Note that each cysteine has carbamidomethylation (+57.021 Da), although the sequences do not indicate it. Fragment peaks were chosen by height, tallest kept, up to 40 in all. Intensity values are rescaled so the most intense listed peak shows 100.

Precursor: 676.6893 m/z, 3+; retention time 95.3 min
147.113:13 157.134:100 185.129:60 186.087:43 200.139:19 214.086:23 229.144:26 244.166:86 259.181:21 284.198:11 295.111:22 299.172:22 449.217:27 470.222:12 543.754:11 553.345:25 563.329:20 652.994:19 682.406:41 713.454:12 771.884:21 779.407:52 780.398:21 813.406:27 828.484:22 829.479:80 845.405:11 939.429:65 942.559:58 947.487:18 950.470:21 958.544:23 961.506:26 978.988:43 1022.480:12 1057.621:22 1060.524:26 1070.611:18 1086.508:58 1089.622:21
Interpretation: RPPLAFFLFCSEYRPK
Match confidence: 0.99
PTMs: only the fixed ones
Formula: C97H142N24O22S
Calculated mass: 2027.0451 Da
Precursor error: +0.5 ppm
Protein: Nuclear autoantigen Sp-100 (SP100, P23497)
Protein positions: 771-786
Protein's organism: Homo sapiens
Measured neutral mass: 2027.046 Da
Residues the ladder does not order: R1-F6, S11-E12, Y13-R14
Assignments: 147.113 y1, 244.166 y2, 563.329 y4, 779.407 y6, 939.429 y7, 470.222 y7²⁺, 1086.508 y8, 543.754 y8²⁺, 682.406 b6, 829.479 b7, 942.559 b8, 1089.622 b9, 157.134 internal LA-CO, 185.129 internal LA, 449.217 internal EYR

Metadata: The sample was obtained from Homo sapiens. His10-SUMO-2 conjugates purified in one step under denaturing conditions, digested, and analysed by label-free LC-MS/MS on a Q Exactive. Sample details: strain: U2OS; treatment: hydroxyurea; time: 24 h; extract: His10-SUMO-2 conjugate purification (denaturing). Proteins were subjected to digestion with trypsin. Precursor fragmentation: HCD.